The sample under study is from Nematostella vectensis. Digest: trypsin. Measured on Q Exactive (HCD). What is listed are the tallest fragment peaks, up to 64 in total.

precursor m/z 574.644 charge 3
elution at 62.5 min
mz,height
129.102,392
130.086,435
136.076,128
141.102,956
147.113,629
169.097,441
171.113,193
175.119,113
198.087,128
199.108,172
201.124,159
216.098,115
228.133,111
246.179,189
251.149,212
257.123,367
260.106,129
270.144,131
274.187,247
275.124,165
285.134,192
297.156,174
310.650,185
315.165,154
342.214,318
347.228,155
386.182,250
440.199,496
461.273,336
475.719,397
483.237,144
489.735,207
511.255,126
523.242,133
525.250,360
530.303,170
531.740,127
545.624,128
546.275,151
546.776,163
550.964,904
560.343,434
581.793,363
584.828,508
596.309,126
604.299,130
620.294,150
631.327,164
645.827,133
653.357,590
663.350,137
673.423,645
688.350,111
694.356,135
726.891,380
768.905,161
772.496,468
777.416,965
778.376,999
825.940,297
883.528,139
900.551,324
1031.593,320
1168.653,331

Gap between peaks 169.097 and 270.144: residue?
They sit 101.047 apart, and that matches threonine (T) (residue mass 101.048).

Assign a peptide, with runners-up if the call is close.
APTFHHMQVLVNTVK (confidence 0.99)

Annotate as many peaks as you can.
- 129.102: y1-18
- 130.086: y1-17
- 141.102: a2
- 147.113: y1
- 169.097: b2
- 171.113: internal PT-28
- 198.087: internal NT-18
- 199.108: internal PT
- 201.124: internal TV
- 216.098: internal NT
- 228.133: internal QV
- 246.179: y2
- 260.106: internal MQ
- 270.144: b3
- 275.124: internal HH
- 285.134: internal FH
- 297.156: internal VNT-18
- 315.165: internal VNT
- 347.228: y3
- 386.182: internal TFH
- 461.273: y4
- 475.719: b8^2
- 483.237: internal PTFH
- 523.242: internal TFHH
- 525.250: b9^2
- 550.964: y14^3
- 560.343: y5
- 581.793: b10^2
- 584.828: y10^2
- 620.294: internal PTFHH
- 631.327: b11^2
- 653.357: y11^2
- 673.423: y6
- 688.350: b12^2
- 726.891: y12^2
- 768.905: y13-17^2
- 772.496: y7
- 777.416: y13^2
- 825.940: y14^2
- 883.528: y8-17
- 900.551: y8
- 1031.593: y9
- 1168.653: y10